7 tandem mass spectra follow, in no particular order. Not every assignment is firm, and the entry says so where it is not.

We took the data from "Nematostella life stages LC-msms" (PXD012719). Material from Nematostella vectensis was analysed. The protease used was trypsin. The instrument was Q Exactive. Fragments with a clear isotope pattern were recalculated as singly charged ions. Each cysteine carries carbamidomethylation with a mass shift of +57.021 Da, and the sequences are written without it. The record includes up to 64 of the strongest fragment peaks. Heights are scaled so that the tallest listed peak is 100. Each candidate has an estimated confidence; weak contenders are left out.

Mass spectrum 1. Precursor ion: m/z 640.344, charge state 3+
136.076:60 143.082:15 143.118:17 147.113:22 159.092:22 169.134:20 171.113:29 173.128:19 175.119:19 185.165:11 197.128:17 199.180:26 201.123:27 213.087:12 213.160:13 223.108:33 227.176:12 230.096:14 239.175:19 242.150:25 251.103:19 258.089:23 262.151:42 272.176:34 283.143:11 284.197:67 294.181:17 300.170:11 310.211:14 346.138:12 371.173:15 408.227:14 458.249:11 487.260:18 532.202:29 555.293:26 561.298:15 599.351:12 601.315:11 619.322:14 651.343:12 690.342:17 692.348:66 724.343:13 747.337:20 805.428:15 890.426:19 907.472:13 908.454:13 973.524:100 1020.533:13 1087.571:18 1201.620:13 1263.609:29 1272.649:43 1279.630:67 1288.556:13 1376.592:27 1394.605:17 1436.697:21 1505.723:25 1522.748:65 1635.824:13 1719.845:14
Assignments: nothing assigned
Putative IDs: no confident match
Precursor neutral mass: 1918.010 Da

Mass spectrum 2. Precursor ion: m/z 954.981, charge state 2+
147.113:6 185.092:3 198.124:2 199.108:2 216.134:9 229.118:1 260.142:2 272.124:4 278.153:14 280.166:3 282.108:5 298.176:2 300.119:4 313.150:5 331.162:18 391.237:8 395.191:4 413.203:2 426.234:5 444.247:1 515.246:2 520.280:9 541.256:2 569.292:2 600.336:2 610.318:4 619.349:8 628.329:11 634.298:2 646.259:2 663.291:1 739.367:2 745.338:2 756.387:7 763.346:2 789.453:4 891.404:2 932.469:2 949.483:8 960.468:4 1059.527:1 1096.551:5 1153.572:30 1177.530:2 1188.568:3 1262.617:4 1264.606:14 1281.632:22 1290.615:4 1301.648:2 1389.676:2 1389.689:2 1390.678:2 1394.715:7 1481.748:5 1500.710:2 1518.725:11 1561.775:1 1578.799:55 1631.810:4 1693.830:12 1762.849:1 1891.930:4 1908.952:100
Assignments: nothing assigned
Putative IDs: none found
Precursor neutral mass: 1907.947 Da

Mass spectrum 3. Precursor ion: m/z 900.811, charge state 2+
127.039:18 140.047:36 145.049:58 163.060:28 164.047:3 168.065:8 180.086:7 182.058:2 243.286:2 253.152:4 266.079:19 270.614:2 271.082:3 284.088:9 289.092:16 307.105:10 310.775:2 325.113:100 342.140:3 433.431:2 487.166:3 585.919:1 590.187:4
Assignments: nothing assigned
Putative IDs: no peptide assigned
Precursor neutral mass: 1799.607 Da

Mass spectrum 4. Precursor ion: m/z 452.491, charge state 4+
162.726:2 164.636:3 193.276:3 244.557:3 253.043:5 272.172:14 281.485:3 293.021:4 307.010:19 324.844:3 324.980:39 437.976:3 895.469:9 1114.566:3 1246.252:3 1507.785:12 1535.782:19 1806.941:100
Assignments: nothing assigned
Putative IDs: unknown
Precursor neutral mass: 1805.935 Da

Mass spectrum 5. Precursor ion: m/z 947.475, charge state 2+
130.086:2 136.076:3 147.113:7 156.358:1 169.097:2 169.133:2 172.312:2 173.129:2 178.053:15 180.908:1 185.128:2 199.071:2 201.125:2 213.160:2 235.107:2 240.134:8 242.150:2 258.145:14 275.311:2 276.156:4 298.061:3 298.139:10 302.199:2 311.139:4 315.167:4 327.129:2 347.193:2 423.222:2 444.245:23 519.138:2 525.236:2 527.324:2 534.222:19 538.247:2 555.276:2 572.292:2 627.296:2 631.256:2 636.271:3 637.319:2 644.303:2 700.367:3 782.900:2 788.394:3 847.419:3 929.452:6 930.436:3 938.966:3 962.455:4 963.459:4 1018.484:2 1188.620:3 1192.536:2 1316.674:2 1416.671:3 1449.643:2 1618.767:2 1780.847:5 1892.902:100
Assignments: y1 147.113 | y2 276.156 | y10 1188.620 | y11 1316.674 | y13^2 782.900 | y14^2 847.419 | y15 1780.847 | b2 201.125 | y1-NH3 130.086 | y2-H2O 258.145 | a2 173.129 | precursor-NH3^2 938.966
Putative IDs: {"LSETFQDENLAKEIEK": "90%"}
Modified residues: none
Precursor neutral mass: 1892.935 Da

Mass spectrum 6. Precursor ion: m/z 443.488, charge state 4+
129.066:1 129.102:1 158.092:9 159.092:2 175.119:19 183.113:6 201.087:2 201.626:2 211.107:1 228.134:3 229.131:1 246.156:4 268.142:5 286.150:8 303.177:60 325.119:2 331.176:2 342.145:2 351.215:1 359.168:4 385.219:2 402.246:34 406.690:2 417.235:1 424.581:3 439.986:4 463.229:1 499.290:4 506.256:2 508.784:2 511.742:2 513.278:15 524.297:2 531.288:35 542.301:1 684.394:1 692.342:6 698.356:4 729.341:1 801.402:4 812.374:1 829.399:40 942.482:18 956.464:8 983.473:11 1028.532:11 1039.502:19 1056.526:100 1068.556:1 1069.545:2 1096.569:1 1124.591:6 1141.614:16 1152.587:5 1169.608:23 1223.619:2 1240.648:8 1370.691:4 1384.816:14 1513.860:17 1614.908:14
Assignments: nothing assigned
Putative IDs: no reliable match
Precursor neutral mass: 1769.923 Da

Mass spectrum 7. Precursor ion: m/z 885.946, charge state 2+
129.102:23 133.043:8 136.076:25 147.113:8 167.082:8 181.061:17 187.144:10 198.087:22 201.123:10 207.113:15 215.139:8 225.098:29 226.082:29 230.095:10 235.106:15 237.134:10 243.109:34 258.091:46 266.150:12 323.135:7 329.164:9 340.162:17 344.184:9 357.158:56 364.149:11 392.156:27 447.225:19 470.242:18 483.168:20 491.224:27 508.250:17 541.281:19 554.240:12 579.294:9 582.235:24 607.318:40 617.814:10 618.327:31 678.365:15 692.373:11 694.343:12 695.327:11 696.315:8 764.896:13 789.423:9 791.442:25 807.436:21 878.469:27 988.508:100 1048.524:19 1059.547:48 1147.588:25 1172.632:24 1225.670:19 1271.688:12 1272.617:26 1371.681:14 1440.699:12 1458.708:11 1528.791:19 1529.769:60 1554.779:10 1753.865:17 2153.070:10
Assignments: nothing assigned
Putative IDs: unassigned
Precursor neutral mass: 1769.877 Da